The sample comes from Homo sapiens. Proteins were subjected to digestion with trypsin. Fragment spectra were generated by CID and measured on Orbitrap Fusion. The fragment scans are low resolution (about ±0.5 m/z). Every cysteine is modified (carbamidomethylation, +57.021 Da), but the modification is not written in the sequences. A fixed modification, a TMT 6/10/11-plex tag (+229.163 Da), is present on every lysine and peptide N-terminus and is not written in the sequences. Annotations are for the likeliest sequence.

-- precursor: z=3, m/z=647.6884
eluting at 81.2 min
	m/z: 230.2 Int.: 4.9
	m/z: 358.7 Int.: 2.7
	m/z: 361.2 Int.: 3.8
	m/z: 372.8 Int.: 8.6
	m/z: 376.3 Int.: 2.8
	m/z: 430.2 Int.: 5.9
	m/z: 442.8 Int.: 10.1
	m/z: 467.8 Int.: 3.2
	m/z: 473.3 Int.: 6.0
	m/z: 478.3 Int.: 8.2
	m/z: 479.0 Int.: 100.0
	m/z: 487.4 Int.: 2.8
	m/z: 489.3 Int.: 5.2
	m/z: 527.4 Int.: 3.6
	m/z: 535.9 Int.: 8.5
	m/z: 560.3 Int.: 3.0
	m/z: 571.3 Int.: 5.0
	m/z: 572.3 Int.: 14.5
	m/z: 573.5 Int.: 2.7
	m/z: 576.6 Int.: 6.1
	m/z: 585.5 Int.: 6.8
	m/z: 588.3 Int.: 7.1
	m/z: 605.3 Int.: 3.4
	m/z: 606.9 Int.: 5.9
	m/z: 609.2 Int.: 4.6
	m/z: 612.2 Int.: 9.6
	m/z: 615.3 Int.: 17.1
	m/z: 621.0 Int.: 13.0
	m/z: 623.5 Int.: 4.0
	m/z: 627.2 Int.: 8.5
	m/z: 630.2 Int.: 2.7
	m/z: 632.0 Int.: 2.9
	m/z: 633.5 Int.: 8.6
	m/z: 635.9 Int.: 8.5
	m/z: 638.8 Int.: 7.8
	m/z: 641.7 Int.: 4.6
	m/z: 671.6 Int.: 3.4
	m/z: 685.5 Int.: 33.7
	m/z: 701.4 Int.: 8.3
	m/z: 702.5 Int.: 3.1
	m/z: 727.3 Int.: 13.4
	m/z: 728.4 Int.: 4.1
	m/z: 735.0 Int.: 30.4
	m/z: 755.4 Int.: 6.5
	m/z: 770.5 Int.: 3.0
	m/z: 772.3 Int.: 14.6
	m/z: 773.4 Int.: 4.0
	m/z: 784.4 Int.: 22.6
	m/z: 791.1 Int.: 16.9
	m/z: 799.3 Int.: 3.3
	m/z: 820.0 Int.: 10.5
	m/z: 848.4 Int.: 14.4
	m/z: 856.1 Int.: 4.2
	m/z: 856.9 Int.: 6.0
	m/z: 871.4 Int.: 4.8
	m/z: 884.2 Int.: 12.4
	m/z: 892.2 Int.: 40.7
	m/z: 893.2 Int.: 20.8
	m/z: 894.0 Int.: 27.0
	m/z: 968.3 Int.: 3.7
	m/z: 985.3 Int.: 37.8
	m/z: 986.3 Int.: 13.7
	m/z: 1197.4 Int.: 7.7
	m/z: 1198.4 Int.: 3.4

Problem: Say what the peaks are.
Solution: b1 at 361.2, b5^2+ at 372.8, y5 at 473.3, b7^2+ at 479.0, b3 at 489.3, b8^2+ at 535.9, y6 at 572.3, y6 13C at 573.5, b9^2+ at 585.5, b4 at 588.3, b10-NH3^2+ or b10-H2O^2+ at 612.2, b10^2+ at 621.0, b11^2+ at 685.5, y7 at 701.4, y7 13C at 702.5, b5-NH3 or y14^2+ at 727.3, b12^2+ at 735.0, y8 at 772.3, y8 13C at 773.4, b13^2+ at 784.4, y16^2+ at 791.1, b14^2+ at 820.0, b15^2+ at 848.4, y9 at 871.4, b16^2+ at 884.2, y10 at 985.3, y10 13C at 986.3, y12 at 1197.4, y12 13C at 1198.4

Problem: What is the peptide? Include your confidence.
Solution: MAGVRPDNVAEVVAGAR
Estimated probability: 99%
Could also be: -

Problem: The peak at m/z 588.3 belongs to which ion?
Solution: The ion observed at m/z 588.3 is b4. It represents the first 4 residues (MAGV), charge 1+.

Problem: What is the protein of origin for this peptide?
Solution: Kelch repeat and BTB domain-containing protein 11 (KBTBD11, O94819), residues 196 to 212.

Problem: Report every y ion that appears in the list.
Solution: y5, y6, y7, y8, y9, y10, y12 and y16.